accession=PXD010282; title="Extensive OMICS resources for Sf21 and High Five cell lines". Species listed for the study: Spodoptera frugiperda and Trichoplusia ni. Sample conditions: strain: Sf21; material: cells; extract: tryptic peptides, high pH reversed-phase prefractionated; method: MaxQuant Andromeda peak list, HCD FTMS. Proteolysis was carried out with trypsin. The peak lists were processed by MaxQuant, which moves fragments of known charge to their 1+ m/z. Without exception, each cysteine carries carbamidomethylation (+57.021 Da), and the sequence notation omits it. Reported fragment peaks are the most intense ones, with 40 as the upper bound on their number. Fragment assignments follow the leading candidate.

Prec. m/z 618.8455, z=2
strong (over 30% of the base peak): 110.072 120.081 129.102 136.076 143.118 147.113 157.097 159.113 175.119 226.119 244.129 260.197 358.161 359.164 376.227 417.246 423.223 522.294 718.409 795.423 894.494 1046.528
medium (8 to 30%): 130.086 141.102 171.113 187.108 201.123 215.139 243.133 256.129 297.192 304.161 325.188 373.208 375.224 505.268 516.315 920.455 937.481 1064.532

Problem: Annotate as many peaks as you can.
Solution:
- 120.081: imm. F
- 129.102: a2
- 130.086: y1-NH3
- 147.113: y1
- 157.097: b2
- 226.119: b3-H2O
- 244.129: b3
- 325.188: b4-H2O
- 373.208: internal SVVS
- 423.223: y3
- 505.268: y4-NH3
- 522.294: y4
- 795.423: y7
- 894.494: y8

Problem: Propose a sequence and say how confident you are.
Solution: VGSVVSSVVFEK
ID confidence: 0.99
Alternatives: none close

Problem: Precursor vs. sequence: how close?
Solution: The expected m/z is 618.8454, making the error +0.2 ppm.

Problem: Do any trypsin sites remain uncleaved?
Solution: No missed cleavages.

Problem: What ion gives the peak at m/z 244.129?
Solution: For m/z 244.129, the assignment is b3: the first 3 residues (VGS), charge 1+.